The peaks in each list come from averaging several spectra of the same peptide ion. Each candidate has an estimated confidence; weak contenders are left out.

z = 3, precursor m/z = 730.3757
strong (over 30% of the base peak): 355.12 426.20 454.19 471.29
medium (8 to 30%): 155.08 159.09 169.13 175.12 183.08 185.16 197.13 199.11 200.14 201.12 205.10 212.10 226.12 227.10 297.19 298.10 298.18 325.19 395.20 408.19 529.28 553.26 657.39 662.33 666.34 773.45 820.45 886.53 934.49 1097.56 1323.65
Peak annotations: 471.29 y5; 657.39 y7; 820.45 y8; 934.49 y9; 1097.56 y10; 1323.65 y12; 662.33 y12(2+); 183.08 b2; 298.10 b3; 355.12 b4; 454.19 b5; 553.26 b6; 666.34 b7; 155.08 a2; 426.20 a5; 169.13 VP-28 internal; 197.13 VP internal; 199.11 TP internal; 201.12 VT internal; 212.10 PGG internal; 227.10 PE internal; 298.18 VTP internal; 325.19 PGGL internal
Peptide: Q[Gln->pyro-Glu]ADGVVIVTPEYNYSVPGGLK
Estimated confidence: 99%
Modifications: cyclisation to pyroglutamate on Q1; Calculated mass: 2188.1052 Da; Order not shown by the fragments: Q1-A2, V8-T9, P10-E11, S15-V16, P17-K21

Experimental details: organism=Escherichia coli. Which fragmentation method? HCD.